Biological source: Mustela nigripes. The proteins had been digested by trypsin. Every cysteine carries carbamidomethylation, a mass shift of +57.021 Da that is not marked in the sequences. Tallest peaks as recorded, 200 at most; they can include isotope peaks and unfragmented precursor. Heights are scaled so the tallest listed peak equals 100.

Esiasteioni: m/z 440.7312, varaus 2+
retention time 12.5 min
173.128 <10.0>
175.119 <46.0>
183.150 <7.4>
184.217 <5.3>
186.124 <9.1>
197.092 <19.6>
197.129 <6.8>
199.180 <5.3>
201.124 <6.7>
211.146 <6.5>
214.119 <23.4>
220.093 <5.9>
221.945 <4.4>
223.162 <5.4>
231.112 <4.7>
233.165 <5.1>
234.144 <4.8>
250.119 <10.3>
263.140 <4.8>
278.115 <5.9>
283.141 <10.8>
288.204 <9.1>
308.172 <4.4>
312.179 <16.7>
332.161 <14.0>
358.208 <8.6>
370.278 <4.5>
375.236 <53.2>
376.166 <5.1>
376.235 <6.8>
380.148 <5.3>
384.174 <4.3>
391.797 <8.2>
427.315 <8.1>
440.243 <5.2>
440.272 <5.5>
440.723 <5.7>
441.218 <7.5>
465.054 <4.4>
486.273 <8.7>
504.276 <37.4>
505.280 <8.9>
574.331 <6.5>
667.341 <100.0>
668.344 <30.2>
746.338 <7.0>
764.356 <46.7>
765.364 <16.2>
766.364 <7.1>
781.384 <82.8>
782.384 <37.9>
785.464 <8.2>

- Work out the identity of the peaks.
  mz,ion
175.119,y1 +R
288.204,y2 +L
375.236,y3 +S
504.276,y4 +E
667.341,y5 +Y
781.384,y6 +N
214.119,b2 +VN
358.208,y3-17
764.356,y6-17
197.092,b2-17
186.124,a2
173.128,int(SL-28)
201.124,int(SL)
250.119,int(NY-28)
278.115,int(NY)
380.148,int(YES)
505.280,y4 iso1
668.344,y5 iso1
765.364,y6-17 iso1
766.364,y6-17 iso2
782.384,y6 iso1

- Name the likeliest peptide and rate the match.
  VNYESLR
Posterior probability: 99%